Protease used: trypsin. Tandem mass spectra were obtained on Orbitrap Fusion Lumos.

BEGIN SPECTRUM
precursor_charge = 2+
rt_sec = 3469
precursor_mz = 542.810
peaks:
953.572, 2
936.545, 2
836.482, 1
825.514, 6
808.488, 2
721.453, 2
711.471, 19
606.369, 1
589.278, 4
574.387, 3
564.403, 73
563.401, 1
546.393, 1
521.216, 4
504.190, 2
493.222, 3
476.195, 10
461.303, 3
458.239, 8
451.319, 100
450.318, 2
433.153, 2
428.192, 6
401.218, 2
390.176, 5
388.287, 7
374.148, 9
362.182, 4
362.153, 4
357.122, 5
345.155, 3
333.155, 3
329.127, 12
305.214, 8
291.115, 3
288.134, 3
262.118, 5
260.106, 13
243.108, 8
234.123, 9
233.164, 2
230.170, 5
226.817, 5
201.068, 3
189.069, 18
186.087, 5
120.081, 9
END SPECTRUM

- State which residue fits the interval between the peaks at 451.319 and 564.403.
  A difference of 113.084 is observed; it matches leucine or isoleucine (L/I), residue mass 113.084.

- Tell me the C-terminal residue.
  The residue is lysine (K).

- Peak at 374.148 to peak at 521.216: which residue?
  The gap comes to 147.068. The residue that fits is phenylalanine (F), residue mass 147.068.

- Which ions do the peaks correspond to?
  m/z 451.319: y1
m/z 564.403: y2
m/z 711.471: y3
m/z 825.514: y4
m/z 953.572: y6
m/z 189.069: b2
m/z 260.106: b3
m/z 374.148: b4
m/z 521.216: b5
m/z 546.393: y2-H2O
m/z 808.488: y4-NH3
m/z 936.545: y6-NH3
m/z 357.122: b4-NH3
m/z 504.190: b5-NH3
m/z 493.222: a5
m/z 186.087: internal AN
m/z 234.123: internal NF-CO
m/z 243.108: internal GAN
m/z 262.118: internal NF
m/z 333.155: internal ANF
m/z 390.176: internal GANF
m/z 120.081: F immonium
m/z 305.214: intact tag

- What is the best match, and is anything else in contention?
  MGANFLK[+304.2071]
Chance of being right: 99%

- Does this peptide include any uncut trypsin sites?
  No, none.

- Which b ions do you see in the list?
  b2, b3, b4 and b5.